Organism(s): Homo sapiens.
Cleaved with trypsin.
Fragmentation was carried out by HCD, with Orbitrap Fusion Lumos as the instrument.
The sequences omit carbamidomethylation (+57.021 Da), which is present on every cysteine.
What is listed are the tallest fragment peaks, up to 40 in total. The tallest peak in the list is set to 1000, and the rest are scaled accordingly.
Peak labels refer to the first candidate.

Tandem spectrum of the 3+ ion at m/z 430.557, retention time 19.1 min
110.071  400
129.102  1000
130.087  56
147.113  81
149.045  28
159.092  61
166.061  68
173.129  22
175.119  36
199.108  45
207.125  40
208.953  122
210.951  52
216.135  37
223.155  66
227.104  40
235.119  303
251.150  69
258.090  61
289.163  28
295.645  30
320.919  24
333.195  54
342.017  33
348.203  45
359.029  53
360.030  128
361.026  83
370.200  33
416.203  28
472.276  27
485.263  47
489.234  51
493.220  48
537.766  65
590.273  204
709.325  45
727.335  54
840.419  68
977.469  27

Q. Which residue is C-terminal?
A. K = lysine.

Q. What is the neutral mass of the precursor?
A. First m/z − 1.00728, then × 3: 1288.649 Da.

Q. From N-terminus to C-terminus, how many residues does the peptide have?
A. Length: 10 residues.

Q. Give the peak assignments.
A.
| m/z | ion |
|---|---|
| 129.10 | y1-18 |
| 110.07 | immonium H |
| 590.27 | y4 |
| 147.11 | y1 |
| 840.42 | y6 |
| 537.77 | y8(2+) |
| 159.09 | immonium W |
| 130.09 | y1-17 |
| 727.34 | y5 |
| 333.20 | y2 |
| 489.23 | y7(2+) |
| 493.22 | y3 |
| 485.26 | int. PHIH |
| 199.11 | b2-17 |
| 348.20 | int. PHI |
| 216.14 | b2 |
| 295.65 | y4(2+) |
| 977.47 | y7 |

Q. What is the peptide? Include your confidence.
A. SKPHIHPCWK
Posterior probability: 99%
Not ruled out: none found

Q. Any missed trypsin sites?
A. Count: 0.

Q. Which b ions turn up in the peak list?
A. b2.